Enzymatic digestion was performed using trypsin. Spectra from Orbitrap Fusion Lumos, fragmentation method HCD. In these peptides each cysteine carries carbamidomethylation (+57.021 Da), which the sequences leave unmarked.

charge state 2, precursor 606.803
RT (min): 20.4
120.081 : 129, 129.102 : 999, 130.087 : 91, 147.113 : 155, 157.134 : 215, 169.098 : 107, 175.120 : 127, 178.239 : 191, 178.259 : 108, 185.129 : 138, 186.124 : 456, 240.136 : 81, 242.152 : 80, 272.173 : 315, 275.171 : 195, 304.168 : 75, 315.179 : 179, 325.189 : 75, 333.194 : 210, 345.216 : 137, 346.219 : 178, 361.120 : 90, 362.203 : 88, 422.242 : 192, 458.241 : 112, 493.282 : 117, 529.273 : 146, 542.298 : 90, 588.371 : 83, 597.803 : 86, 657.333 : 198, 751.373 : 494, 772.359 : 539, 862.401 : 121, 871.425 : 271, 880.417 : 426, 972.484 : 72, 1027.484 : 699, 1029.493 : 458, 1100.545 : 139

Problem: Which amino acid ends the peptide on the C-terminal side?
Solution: Residue: lysine (K).

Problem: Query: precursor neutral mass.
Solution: Applying (m/z − 1.00728) × 2 yields 1211.591 Da.

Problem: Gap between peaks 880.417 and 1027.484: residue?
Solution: The interval measures 147.067 and matches phenylalanine (F), residue mass 147.068.

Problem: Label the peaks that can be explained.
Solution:
  147.113 y1 +K
  275.171 y3 +GA
  422.242 y4 +F
  493.282 y5 +A
  304.168 y6^2 +N
  751.373 y8 +GS
  880.417 y9 +E
  1027.484 y10 +F
  186.124 b2 +GK
  333.194 b3 +F
  129.102 y1-18
  130.087 y1-17
  862.401 y9-18
  169.098 b2-17
  315.179 b3-18
  597.803 parent-18^2
  120.081 Imm-F

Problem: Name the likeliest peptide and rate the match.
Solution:
1. GKFEGSNAFGAK (confidence 0.99)